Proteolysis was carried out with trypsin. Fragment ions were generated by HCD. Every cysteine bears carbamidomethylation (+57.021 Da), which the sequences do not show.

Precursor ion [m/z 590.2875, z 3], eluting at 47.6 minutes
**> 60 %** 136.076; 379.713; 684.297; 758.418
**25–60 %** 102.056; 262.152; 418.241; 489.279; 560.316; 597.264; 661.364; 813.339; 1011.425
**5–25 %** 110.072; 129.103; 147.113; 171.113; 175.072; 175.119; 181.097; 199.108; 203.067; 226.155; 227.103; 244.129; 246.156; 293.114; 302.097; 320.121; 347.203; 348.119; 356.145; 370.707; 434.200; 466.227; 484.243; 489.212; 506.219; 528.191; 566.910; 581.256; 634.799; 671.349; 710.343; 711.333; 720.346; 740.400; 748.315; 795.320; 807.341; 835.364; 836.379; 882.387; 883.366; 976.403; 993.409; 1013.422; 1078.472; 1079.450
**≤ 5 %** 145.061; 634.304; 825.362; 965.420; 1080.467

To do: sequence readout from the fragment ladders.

Precursor record: m/z 590.2875 | charge 3+ | neutral mass 1767.841 Da.

y fragments, read from the C-terminus, starting with one water and one proton (19.018):
y1 175.119: +156.101 = R
y2 246.156: +71.037 = A
y3 347.203: +101.047 = T
y4 418.241: +71.038 = A
y5 489.279: +71.038 = A
y6 560.316: +71.037 = A
y7 661.364: +101.048 = T
y8 758.418: +97.054 = P
MH+ exceeds the last y ion by 1010.43, corresponding to a gap, left open

b ladder, starting at 1.007 for a proton, read from the N-terminus:
b2 226.155: +225.148 = perhaps K + P (order unknown)
b4 484.243: +258.088 = tentatively E + E
b6 710.343: +226.100 = perhaps E + P (order unknown)
b7 825.362: +115.019 = tentatively D
b8 882.387: +57.025 = G
b9 1011.425: +129.038 = E

Together the steps give (225.148 Da)(258.088 Da)(226.100 Da)(115.019 Da)GEPTAAATAR, with each open stretch written as its mass.

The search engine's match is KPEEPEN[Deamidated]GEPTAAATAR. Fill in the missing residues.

The gap of 225.148 is KP, calculated 225.148.
The gap of 258.088 is EE, calculated 258.085.
The gap of 226.100 is PE, calculated 226.095.
The gap of 115.019 is N[Deamidated], calculated 115.027.
Its calculated mass is 1767.828 Da, and the precursor gives 1767.841.

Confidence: very strong
Ion assignments: {"379.713": "y8^2", "758.418": "y8", "1011.425": "b9", "560.316": "y6", "489.279": "y5", "661.364": "y7", "418.241": "y4", "102.056": "immonium E", "175.119": "y1", "484.243": "b4", "171.113": "internal PT-CO", "882.387": "b8", "710.343": "b6", "199.108": "internal PT", "227.103": "internal PE", "528.191": "internal PEN[Deamidated]GE", "302.097": "internal EN[Deamidated]G", "244.129": "internal TAA", "740.400": "y8-H2O", "246.156": "y2", "506.219": "b9^2", "181.097": "internal PT-H2O", "347.203": "y3", "370.707": "y8-H2O^2", "466.227": "b4-H2O", "993.409": "b9-H2O", "634.799": "y13-NH3^2", "226.155": "b2", "356.145": "internal PEE", "634.304": "y13-H2O^2", "825.362": "b7"}